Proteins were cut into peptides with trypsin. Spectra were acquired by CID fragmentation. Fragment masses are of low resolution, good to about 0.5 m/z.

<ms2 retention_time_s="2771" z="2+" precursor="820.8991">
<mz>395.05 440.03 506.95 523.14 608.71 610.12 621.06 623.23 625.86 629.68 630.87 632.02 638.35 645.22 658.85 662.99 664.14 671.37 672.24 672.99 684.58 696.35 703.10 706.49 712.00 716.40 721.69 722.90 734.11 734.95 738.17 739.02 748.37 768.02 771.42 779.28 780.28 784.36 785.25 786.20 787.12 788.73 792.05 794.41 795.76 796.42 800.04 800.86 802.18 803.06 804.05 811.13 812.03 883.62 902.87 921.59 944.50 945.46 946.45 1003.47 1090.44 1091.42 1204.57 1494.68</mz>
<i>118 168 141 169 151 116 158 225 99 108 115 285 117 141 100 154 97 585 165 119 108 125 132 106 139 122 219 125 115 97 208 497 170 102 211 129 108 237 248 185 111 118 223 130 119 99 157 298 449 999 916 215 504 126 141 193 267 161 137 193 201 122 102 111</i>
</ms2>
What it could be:
1. AFFANSGTEANEAAIK (0.99)
Modified residues: none; Chemical formula: C72H109N19O25; Calculated monoisotopic mass: 1639.7842 Da; Precursor error: -0.3 ppm; Matched intensity: 17%; Precursor neutral mass: 1639.784 Da; Residues whose order the peaks leave open: A1-F2, F3-A4, G7-T8, N11-I15
Assignments:
812.03 precursor-H2O²⁺
1090.44 y11
1003.47 y10
523.14 a5
645.22 y6
712.00 y14²⁺
779.28 b8-NH3
1091.42 y11 iso1
716.40 y7
638.35 b6
1494.68 b15
1204.57 y12
796.42 b8